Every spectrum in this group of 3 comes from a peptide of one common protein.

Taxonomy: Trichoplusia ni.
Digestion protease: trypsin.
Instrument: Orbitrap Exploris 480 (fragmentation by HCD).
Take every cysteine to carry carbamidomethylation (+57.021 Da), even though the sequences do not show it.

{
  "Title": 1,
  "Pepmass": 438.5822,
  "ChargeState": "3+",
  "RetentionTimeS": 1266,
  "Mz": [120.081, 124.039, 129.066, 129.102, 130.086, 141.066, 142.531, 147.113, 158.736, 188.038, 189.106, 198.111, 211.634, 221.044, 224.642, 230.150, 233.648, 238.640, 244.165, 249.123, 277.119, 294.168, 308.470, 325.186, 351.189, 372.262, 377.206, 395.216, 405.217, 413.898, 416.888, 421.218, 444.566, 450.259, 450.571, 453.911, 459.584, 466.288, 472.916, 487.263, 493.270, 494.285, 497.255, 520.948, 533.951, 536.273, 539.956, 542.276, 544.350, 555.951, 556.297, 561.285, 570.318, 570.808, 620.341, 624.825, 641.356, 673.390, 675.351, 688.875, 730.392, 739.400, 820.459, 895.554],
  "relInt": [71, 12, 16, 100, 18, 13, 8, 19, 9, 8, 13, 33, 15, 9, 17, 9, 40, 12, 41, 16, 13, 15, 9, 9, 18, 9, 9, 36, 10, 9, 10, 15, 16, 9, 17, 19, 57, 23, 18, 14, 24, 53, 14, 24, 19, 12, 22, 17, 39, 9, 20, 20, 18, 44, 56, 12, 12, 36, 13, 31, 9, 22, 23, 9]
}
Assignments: y1 = 147.113, y2 = 244.165, y3 = 372.262, y5 = 544.350, y6 = 673.390, y7 = 820.459, b2 = 294.168, b3 = 395.216, b3++ = 198.111, b4 = 494.285, b5 = 641.356, b7++ = 421.218, y1-H2O = 129.102, y1-NH3 = 130.086, y10-H2O++ = 570.318, y10-NH3++ = 570.808, b3-H2O = 377.206, b3-H2O++ = 189.106, b4-H2O++ = 238.640, a4 = 466.288, imm. F = 120.081
Shortlist:
- RHTVFEATKPK (prob. 99%)

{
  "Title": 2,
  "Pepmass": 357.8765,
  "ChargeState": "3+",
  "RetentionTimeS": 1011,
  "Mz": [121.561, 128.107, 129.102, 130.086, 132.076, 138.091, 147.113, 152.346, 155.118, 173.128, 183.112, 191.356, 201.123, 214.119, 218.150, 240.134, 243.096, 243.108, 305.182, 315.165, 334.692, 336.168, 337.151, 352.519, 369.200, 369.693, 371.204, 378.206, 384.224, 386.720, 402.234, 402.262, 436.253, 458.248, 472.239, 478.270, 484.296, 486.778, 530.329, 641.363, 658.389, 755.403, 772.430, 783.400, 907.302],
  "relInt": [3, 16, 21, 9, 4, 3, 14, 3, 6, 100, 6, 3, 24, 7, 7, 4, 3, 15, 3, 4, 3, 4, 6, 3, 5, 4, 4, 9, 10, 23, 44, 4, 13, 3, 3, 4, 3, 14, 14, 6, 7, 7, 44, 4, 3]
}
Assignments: y1 = 147.113, y2 = 218.150, y3 = 305.182, y4 = 402.234, y5 = 530.329, y6 = 658.389, y7 = 772.430, y7++ = 386.720, y8++ = 436.253, y9++ = 486.778, b2 = 201.123, b7++ = 384.224, y1-H2O = 129.102, y1-NH3 = 130.086, y6-NH3 = 641.363, y7-NH3 = 755.403, y7-NH3++ = 378.206, b2-H2O = 183.112, a2 = 173.128, int(VN) = 214.119, int(NQ) = 243.108, int(TVN) = 315.165, int(NQK) = 371.204
Shortlist:
- VTVNQKPSAK (prob. 99%)

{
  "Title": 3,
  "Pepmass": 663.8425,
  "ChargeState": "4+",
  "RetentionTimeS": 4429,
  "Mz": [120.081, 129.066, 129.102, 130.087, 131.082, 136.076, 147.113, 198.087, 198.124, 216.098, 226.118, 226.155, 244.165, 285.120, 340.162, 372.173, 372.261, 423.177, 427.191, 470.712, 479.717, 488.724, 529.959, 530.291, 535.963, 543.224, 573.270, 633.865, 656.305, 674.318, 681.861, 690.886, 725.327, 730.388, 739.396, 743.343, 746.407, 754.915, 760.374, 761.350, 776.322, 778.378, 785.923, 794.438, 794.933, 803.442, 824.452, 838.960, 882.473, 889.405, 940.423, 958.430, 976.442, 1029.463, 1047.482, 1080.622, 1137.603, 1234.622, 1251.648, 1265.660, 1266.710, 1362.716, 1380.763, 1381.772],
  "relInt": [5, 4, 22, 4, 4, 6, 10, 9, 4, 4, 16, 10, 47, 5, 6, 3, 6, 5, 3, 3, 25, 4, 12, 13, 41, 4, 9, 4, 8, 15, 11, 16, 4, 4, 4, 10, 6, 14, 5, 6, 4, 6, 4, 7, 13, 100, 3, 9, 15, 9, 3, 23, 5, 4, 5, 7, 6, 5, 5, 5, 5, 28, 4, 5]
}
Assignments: y1 = 147.113, y2 = 244.165, y3 = 372.261, y8 = 1080.622, y10 = 1266.710, y10++ = 633.865, y11 = 1380.763, y11++ = 690.886, y12++ = 754.915, y13++ = 803.442, y13+++ = 535.963, y14++ = 838.960, y15++ = 882.473, b6 = 573.270, b7 = 674.318, b8 = 761.350, b9 = 889.405, b10 = 976.442, b11 = 1047.482, y1-H2O = 129.102, y1-NH3 = 130.087, y2-H2O = 226.155, y12-NH3++ = 746.407, y13-H2O++ = 794.438, y13-NH3++ = 794.933, b7-H2O = 656.305, b8-H2O = 743.343, b10-H2O = 958.430, b11-H2O = 1029.463, int(SQ-H2O) = 198.087, int(PQ-CO) = 198.124, int(SQ) = 216.098, int(PQ) = 226.118, int(PQN) = 340.162, int(PQNS) = 427.191, imm. F = 120.081, imm. Y = 136.076, y11 13C = 1381.772
Shortlist:
- IPGSSMTSQSAPQNSVFERLYKPK (prob. 95%)

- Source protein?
  Uncharacterized protein LOC113498898 isoform X1 (LOC113498898, A0A7E5W2X2).

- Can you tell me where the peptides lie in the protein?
  VTVNQKPSAK (99-108), IPGSSMTSQSAPQNSVFERLYKPK (202-225), RHTVFEATKPK (259-269).

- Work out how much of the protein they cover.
  The coverage comes to 45 of 641 residues, or 7%.